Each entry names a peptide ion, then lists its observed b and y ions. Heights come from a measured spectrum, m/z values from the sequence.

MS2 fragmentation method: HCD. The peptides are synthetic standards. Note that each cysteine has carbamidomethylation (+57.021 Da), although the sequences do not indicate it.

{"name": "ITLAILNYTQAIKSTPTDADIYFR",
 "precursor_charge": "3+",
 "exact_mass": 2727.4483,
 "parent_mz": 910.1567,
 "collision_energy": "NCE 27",
 "mz": [215.139, 399.260, 512.344, 549.267, 707.354, 784.399, 913.968, 995.499, 1052.521, 1097.526, 1109.063, 1165.605, 1201.124, 1285.606, 1413.701],
 "h": [31, 55, 28, 24, 17, 15, 24, 30, 76, 62, 100, 41, 32, 27, 17],
 "label": ["b2", "b4", "b5", "y9(2+)", "y12(2+)", "y6", "y16(2+)", "y17(2+)", "y18(2+)", "y9", "y19(2+)", "y20(2+)", "y21(2+)", "y11", "y12"]}

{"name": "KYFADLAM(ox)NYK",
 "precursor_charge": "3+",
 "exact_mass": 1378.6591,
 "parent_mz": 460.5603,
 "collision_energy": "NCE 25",
 "mz": [147.113, 255.639, 286.131, 292.166, 310.176, 313.153, 321.649, 378.191, 424.219, 439.234, 478.731, 510.271, 535.752, 544.758, 571.254, 625.298, 626.289, 642.292, 738.382, 755.376, 809.419, 870.403],
 "h": [12, 2, 3, 5, 6, 3, 14, 8, 15, 15, 2, 16, 4, 10, 69, 100, 29, 85, 35, 9, 7, 3],
 "label": ["y1", "b4(2+)", "y4(2+)", "b2", "y2", "b5(2+)", "y5(2+)", "y6(2+)", "y3", "b3", "b8(2+)", "b4", "b9(2+)", "y9(2+)", "y4", "b5", "y10(2+)", "y5", "b6", "y6", "b7", "y7"]}

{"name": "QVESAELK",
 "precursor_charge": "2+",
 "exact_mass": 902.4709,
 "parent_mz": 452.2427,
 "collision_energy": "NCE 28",
 "mz": [147.113, 228.134, 260.197, 389.239, 460.277, 547.309, 676.351, 775.420],
 "h": [55, 35, 72, 31, 35, 92, 100, 12],
 "label": ["y1", "b2", "y2", "y3", "y4", "y5", "y6", "y7"]}

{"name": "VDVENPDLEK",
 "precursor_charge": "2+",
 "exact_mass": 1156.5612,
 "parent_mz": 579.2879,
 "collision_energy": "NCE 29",
 "mz": [147.113, 215.103, 276.155, 314.171, 389.239, 422.706, 443.214, 472.240, 504.266, 557.257, 601.319, 715.362, 844.405, 943.473, 1058.500],
 "h": [9, 82, 7, 19, 17, 1, 7, 7, 5, 4, 83, 87, 100, 89, 80],
 "label": ["y1", "b2", "y2", "b3", "y3", "y7(2+)", "b4", "y8(2+)", "y4", "b5", "y5", "y6", "y7", "y8", "y9"]}

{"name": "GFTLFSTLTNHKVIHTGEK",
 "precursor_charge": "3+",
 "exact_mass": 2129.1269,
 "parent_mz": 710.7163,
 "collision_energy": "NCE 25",
 "mz": [147.113, 205.097, 306.145, 419.229, 434.225, 524.799, 571.283, 581.820, 632.344, 688.886, 739.410, 782.926, 783.436, 856.460, 913.002, 963.526],
 "h": [6, 10, 22, 3, 4, 3, 4, 3, 6, 5, 13, 58, 28, 100, 31, 29],
 "label": ["y1", "b2", "b3", "b4", "y4", "y9(2+)", "y5", "y10(2+)", "y11(2+)", "y12(2+)", "y13(2+)", "y14(2+)", "y7", "y15(2+)", "y16(2+)", "y17(2+)"]}

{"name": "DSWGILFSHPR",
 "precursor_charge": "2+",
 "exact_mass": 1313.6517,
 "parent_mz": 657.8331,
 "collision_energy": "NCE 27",
 "mz": [175.119, 203.066, 272.172, 378.711, 389.146, 409.231, 435.253, 446.167, 463.764, 496.263, 556.804, 559.251, 600.320, 643.331, 672.335, 756.415, 819.404, 869.499, 906.436, 926.521, 1043.495, 1112.600],
 "h": [7, 3, 32, 3, 6, 13, 5, 53, 13, 27, 36, 22, 12, 65, 8, 100, 3, 19, 2, 52, 5, 3],
 "label": ["y1", "b2", "y2", "y6(2+)", "b3", "y3", "y7(2+)", "b4", "y8(2+)", "y4", "y9(2+)", "b5", "y10(2+)", "y5", "b6", "y6", "b7", "y7", "b8", "y8", "b9", "y9"]}

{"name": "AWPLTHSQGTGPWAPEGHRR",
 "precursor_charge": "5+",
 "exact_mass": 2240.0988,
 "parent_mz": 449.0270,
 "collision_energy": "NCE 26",
 "mz": [175.119, 251.137, 258.124, 263.154, 327.675, 355.176, 369.193, 376.202, 388.200, 397.203, 411.720, 440.890, 504.760, 525.300, 553.286, 558.273, 568.778, 581.797, 591.956, 617.304, 629.650, 632.321, 654.343, 660.831, 724.861, 751.396, 768.377, 1136.548],
 "h": [14, 9, 56, 14, 5, 2, 32, 100, 10, 1, 66, 1, 63, 4, 38, 10, 7, 38, 14, 6, 16, 10, 2, 33, 6, 4, 15, 2],
 "label": ["y1", "y6(3+)", "b2", "y4(2+)", "y5(2+)", "b3", "y9(3+)", "y6(2+)", "y10(3+)", "b7(2+)", "y7(2+)", "y12(3+)", "y8(2+)", "y4", "y9(2+)", "y15(3+)", "b11(2+)", "y10(2+)", "y16(3+)", "b12(2+)", "y17(3+)", "y11(2+)", "y5", "y12(2+)", "y13(2+)", "y6", "y14(2+)", "b11"]}

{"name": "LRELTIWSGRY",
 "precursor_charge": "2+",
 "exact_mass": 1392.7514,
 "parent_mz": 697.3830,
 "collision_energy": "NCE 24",
 "mz": [182.081, 270.192, 338.182, 399.235, 482.236, 606.846, 640.841, 668.315, 726.451, 882.447, 995.531, 1124.573],
 "h": [41, 21, 8, 10, 14, 100, 18, 24, 17, 22, 16, 34],
 "label": ["y1", "b2", "y2", "b3", "y4", "b10(2+)", "y10(2+)", "y5", "b6", "y7", "y8", "y9"]}